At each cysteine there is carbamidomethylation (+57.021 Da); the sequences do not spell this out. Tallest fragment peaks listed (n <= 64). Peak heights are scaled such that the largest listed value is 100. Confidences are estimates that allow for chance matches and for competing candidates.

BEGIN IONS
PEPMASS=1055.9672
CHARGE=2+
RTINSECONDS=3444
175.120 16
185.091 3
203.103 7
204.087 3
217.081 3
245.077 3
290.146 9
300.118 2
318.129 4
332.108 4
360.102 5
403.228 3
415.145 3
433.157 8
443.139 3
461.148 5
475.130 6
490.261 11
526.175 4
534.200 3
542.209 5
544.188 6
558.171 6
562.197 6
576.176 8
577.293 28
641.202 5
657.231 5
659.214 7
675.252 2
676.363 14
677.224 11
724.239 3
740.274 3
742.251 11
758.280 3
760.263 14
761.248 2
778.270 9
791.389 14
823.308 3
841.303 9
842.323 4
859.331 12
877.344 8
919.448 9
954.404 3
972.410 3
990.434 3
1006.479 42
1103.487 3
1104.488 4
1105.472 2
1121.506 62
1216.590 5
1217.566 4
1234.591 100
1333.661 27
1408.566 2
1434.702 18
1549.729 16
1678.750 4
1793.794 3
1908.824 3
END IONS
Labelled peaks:
- 1234.59: y11
- 1121.51: y10
- 1006.48: y9
- 577.29: y5
- 1333.66: y12
- 1434.70: y13
- 175.12: y1
- 1549.73: y14
- 676.36: y6
- 791.39: y7
- 760.26: b7-H2O
- 859.33: b8-H2O
- 677.22: b6
- 490.26: y4
- 290.15: y2
- 778.27: b7
- 919.45: y8
- 433.16: b4
- 877.34: b8
- 659.21: b6-H2O
- 203.10: b2
- 562.20: b5
- 544.19: b5-H2O
- 475.13: int DDED
- 360.10: int DDE
- 461.15: int TDDE
- 1216.59: y11-H2O
- 1217.57: y11-NH3
- 318.13: b3
- 332.11: int TDD
- 1104.49: y10-NH3
- 415.15: b4-H2O
- 403.23: y3
- 1793.79: y16
- 990.43: b9
- 245.08: int DE
- 972.41: b9-H2O
- 185.09: b2-H2O
- 217.08: int TD
- 1103.49: y10-H2O
- 1908.82: y17
- 534.20: a5
- 300.12: b3-H2O
Suggested sequence: TTDDEDTVLDSQDVSSIDR
Estimated confidence: firm
Also possible: none found
Modifications: none | Chemical formula: C83H135N23O41 | Theoretical neutral mass: 2109.9186 Da | Precursor error: +0.6 ppm | Matched intensity: 86% | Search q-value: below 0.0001 | Organism: Nasonia vitripennis | Precursor neutral mass: 2109.920 Da

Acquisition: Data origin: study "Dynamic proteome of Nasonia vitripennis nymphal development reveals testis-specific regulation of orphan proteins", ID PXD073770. Source organism: Nasonia vitripennis. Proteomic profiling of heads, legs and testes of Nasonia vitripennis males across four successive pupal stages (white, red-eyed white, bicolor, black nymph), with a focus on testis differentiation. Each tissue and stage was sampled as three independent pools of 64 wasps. Proteolysis was carried out with trypsin. Data acquired on Q Exactive HF.